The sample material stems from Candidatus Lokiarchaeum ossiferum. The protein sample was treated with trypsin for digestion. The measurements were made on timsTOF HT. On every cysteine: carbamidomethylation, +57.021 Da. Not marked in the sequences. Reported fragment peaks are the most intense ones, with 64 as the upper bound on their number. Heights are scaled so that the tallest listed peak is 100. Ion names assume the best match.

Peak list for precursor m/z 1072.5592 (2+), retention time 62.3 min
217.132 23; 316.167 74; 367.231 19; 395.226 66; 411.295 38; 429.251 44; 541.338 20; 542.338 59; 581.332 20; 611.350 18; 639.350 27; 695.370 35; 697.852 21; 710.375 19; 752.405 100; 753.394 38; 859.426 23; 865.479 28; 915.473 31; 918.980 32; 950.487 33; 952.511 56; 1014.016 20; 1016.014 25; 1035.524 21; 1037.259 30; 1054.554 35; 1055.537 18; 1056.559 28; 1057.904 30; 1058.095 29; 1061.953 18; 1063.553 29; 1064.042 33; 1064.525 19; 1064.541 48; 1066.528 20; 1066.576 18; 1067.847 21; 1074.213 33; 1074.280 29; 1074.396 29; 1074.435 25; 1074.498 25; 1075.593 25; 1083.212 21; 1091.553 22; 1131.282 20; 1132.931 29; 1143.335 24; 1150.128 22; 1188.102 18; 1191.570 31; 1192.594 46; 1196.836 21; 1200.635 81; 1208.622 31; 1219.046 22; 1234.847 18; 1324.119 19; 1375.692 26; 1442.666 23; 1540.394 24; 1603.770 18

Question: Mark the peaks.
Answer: 316.167 -> b(3), 395.226 -> y(3), 429.251 -> b(4), 542.338 -> b(5), 581.332 -> y(5), 639.350 -> b(6)-NH3, 695.370 -> y(6), 752.405 -> y(7), 865.479 -> y(8), 950.487 -> y(17) 2+, 952.511 -> y(9), 1016.014 -> y(18) 2+, 1063.553 -> prec-H2O 2+, 1064.042 -> prec-NH3 2+, 1064.541 -> prec-NH3 2+ M+1, 1074.498 -> b(9)-NH3, 1091.553 -> b(9), 1192.594 -> b(10), 1200.635 -> y(11), 1375.692 -> b(12)-NH3

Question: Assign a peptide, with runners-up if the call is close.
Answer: LMALLNCQFTSIGNSVFTK
Certainty: very strong, 99%
Alternative assignments: none in contention

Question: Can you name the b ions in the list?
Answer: b3, b4, b5, b9 and b10.

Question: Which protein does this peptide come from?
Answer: Gelsolin-like domain-containing protein (NEF87_004609, A0ABY6HXS0), residues 108 to 126.

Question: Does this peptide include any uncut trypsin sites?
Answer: There are none.

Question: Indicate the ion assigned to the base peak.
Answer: At m/z 752.405: y(7), corresponding to the last 7 residues (GNSVFTK), charge 1+.